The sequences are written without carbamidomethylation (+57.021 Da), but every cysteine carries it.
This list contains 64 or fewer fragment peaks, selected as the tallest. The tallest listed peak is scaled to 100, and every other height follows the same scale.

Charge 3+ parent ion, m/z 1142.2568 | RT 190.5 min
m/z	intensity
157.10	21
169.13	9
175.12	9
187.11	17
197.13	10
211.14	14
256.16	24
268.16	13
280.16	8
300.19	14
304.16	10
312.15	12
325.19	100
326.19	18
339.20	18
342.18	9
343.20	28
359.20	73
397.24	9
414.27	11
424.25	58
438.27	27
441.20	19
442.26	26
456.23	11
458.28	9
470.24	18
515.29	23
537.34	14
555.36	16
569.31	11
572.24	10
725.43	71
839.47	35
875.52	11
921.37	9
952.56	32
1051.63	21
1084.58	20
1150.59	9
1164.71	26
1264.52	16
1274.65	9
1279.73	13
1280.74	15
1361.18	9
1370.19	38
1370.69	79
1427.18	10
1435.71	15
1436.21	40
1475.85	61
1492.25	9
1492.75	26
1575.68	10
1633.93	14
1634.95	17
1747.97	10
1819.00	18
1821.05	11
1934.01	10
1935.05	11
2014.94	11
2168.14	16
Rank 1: GVVSVIMPVEDMPHDANGTPVDIVLNPLGVPSR - high, 99%
PTMs: none
Chemical formula: C150H246N40O47S2
Theoretical neutral mass: 3423.7530 Da
Error: -1.3 ppm
Share of listed intensity explained: 84%
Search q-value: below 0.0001
Order taken from the database: G1-V2, P8-M12, P13-D15, G18-T19, P20-V21, P27-L28, P31-S32
Matched peaks:
157.10	21	b_2
169.13	9	internal PV-CO
175.12	9	y_1
187.11	17	internal VS
197.13	10	internal PV
211.14	14	internal PL
256.16	24	b_3
268.16	13	internal PLG
280.16	8	unknown
300.19	14	internal SVI
304.16	10	unknown
312.15	12	internal PVD
325.19	100	b_4-H2O
326.19	18	unknown
339.20	18	unknown
342.18	9	y_3-NH3
343.20	28	b_4
359.20	73	y_3
397.24	9	unknown
414.27	11	a_5
424.25	58	b_5-H2O
438.27	27	internal LNPL
441.20	19	internal PVED
442.26	26	b_5
456.23	11	unknown
458.28	9	y_4
470.24	18	unknown
515.29	23	y_5
537.34	14	b_6-H2O
555.36	16	unknown
569.31	11	unknown
572.24	10	internal PVEDM
725.43	71	y_7
839.47	35	y_8
875.52	11	unknown
921.37	9	unknown
952.56	32	y_9
1051.63	21	y_10
1084.58	20	y_21²⁺
1150.59	9	unknown
1164.71	26	y_11
1264.52	16	unknown
1274.65	9	unknown
1279.73	13	y_12
1280.74	15	y_12 iso1
1361.18	9	y_26-H2O²⁺
1370.19	38	y_26²⁺
1370.69	79	y_26²⁺ iso1
1427.18	10	y_27-NH3²⁺
1435.71	15	y_27²⁺
1436.21	40	y_27²⁺ iso1
1475.85	61	y_14
1492.25	9	y_28²⁺
1492.75	26	y_28²⁺ iso1
1575.68	10	unknown
1633.93	14	y_16
1634.95	17	y_16 iso1
1747.97	10	y_17
1819.00	18	y_18
1821.05	11	unknown
1934.01	10	unknown
1935.05	11	unknown
2014.94	11	unknown
2168.14	16	y_21

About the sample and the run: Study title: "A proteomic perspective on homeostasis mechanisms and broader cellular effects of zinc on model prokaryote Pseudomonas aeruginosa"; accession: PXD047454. The sample was sourced from Pseudomonas aeruginosa PAO1. Sample conditions: material: cells; medium: M9 minimal medium; time: 16 h (mid-log phase). Proteins were proteolysed with trypsin. Analysis was carried out on Q Exactive.